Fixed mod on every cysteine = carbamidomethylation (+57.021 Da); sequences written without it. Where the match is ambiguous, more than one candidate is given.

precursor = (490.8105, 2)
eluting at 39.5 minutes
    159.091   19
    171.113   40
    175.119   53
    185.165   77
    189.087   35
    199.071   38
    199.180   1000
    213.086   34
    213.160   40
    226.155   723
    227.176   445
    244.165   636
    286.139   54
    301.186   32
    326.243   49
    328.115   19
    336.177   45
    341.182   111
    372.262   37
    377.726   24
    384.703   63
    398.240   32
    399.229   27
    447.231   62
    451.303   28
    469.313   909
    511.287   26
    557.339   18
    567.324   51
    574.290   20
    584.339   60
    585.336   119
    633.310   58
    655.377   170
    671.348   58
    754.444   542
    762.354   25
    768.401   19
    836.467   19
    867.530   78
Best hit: IIVADPKPK, probability 99%
Molecular formula: C46H81N11O12
Calculated mass: 979.6066 Da
Precursor mass error: -0.2 ppm
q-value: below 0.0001
Taxon: Ruegeria pomeroyi
Peak identities:
244.17,y(2)+
372.26,y(3)+
469.31,y(4)+
584.34,y(5)+
655.38,y(6)+
754.44,y(7)+
377.73,y(7)++
867.53,y(8)+
227.18,b(2)+
326.24,b(3)+
226.16,y(2)-H2O+
451.30,y(4)-H2O+
199.18,a(2)+
171.11,VA internal
185.17,IV-CO internal
213.09,DP internal
213.16,IV internal
286.14,VAD internal
341.18,DPK internal

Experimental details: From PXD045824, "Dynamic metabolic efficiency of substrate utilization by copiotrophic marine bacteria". Species listed for the study: Alteromonas macleodii and Ruegeria pomeroyi DSS-3. Recorded for this sample: strain: DSS-3; material: cells; medium: glucose + acetate. Enzymatic digestion was performed using trypsin. The measurements were made on Orbitrap Fusion.